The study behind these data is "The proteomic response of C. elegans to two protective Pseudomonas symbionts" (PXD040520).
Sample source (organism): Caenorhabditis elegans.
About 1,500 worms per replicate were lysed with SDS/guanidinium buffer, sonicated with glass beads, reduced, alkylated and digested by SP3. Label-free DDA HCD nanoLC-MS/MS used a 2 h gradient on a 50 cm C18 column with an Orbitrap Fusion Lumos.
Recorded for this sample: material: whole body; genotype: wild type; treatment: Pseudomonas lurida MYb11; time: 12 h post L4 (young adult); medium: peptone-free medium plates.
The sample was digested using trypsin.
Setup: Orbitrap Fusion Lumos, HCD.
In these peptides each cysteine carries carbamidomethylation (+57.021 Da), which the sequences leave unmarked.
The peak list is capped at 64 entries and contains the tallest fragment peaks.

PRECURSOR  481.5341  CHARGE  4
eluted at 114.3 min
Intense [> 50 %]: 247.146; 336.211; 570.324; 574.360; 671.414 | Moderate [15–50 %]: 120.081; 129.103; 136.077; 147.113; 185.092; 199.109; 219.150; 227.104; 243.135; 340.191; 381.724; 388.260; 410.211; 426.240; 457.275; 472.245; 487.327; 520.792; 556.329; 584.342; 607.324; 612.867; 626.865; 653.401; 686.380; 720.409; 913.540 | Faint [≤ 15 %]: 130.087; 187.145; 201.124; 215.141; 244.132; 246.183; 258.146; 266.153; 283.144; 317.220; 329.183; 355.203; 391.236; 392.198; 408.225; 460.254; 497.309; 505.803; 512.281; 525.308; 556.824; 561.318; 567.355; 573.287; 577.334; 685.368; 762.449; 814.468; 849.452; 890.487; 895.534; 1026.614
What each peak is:
y7++	336.211
y7	671.414
y6	574.360
b10++	570.324
b2-NH3	227.104
y4	388.260
y1-H2O	129.103
b6	686.380
y1	147.113
b8	913.540
b3-NH3	340.191
PSVAA internal	426.240
y5	487.327
b11++	626.865
y7-H2O	653.401
b8++	457.275
EL internal	243.135
b4	472.245
PS internal	185.092
y2	246.183
b2	244.132
y3	317.220
TI-CO internal	187.145
TI internal	215.141
SVAA internal	329.183
b7	814.468
b8-H2O	895.534
y1-NH3	130.087
b10-H2O++	561.318
PSVA internal	355.203
SVA internal	258.146
b9++	505.803
b5	573.287
PSVAAV internal	525.308
Sequence: KDLDTIKVPELPSVAAVK (99%)
Modifications: none; Formula: C87H151N21O27; Error: -0.8 ppm; Bonds covered: 15 of 17; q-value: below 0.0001; Organism: Caenorhabditis elegans